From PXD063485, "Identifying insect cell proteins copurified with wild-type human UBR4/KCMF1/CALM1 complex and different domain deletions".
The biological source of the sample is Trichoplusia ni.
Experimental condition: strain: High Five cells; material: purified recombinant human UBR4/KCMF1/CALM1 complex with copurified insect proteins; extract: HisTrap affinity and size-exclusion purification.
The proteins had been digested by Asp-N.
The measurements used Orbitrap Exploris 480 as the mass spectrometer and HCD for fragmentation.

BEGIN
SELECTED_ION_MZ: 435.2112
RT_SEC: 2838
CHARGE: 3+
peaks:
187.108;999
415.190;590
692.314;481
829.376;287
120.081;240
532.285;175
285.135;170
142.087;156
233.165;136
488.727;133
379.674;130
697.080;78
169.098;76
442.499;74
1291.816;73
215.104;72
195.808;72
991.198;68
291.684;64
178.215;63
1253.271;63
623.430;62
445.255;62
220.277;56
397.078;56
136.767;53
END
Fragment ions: 445.255 = y4, 532.285 = y5, 692.314 = y6, 829.376 = y7, 415.190 = y7²⁺, 488.727 = y8²⁺, 215.104 = b2, 187.108 = a2, 285.135 = int FH, 120.081 = imm F
Best match: DVLFHC[+57.0215]SQARA (very strong, 99%)
Formula: C55H86N18O17S | Calculated mass: 1302.6139 Da | Backbone bonds with an ion: 6 of 10 | From protein: Trithorax group protein osa (LOC113499557, A0A7E5W5B5) | Location: 1661-1671 | Taxon: Trichoplusia ni